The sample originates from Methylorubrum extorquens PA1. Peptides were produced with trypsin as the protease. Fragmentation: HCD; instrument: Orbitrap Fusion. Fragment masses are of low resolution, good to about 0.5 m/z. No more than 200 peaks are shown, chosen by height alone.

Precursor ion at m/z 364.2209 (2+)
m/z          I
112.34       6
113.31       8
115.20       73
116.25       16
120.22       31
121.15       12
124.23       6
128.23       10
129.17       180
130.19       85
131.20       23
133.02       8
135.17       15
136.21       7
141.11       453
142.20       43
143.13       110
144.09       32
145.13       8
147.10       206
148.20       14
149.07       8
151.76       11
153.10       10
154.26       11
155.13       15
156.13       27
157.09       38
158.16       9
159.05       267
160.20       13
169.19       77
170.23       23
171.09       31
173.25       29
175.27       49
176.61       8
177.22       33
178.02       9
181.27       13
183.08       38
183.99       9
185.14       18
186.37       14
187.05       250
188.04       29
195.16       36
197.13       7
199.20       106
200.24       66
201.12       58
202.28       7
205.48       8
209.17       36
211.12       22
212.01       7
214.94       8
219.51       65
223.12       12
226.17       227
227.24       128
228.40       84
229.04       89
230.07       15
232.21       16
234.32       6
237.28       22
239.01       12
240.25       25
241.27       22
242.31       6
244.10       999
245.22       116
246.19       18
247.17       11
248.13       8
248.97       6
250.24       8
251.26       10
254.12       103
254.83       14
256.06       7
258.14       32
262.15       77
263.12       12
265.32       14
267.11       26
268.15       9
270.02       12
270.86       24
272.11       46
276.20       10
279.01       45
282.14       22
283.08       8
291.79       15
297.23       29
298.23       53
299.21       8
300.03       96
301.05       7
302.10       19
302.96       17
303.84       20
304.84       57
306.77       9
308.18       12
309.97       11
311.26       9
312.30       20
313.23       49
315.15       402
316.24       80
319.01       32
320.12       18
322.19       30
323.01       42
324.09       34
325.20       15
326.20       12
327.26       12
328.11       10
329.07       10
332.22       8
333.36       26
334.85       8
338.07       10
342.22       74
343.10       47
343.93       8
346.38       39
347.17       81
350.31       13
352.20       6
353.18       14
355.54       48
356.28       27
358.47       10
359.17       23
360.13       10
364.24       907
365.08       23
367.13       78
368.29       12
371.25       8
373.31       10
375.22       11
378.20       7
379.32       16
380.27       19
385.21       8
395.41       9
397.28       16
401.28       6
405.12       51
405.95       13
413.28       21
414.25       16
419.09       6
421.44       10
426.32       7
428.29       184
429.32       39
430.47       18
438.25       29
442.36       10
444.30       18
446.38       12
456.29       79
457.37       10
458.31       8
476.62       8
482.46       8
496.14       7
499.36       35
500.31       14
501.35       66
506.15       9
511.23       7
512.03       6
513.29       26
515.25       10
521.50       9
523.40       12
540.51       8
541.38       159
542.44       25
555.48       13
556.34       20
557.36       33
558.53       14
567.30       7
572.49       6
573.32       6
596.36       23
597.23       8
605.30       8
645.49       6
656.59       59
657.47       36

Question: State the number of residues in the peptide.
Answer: It contains 7 residues.

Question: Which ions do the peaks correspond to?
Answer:
  147.10 y1 +K
  244.10 y2 +P
  315.15 y3 +A
  428.29 y4 +L
  541.38 y5 +L
  187.05 b2 +AD
  300.03 b3 +L
  413.28 b4 +L
  129.17 y1-18
  226.17 y2-18
  282.14 b3-18
  159.05 a2
  272.11 a3
  429.32 y4+i
  542.44 y5+i

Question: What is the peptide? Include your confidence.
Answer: ADLLAPK (confidence 99%)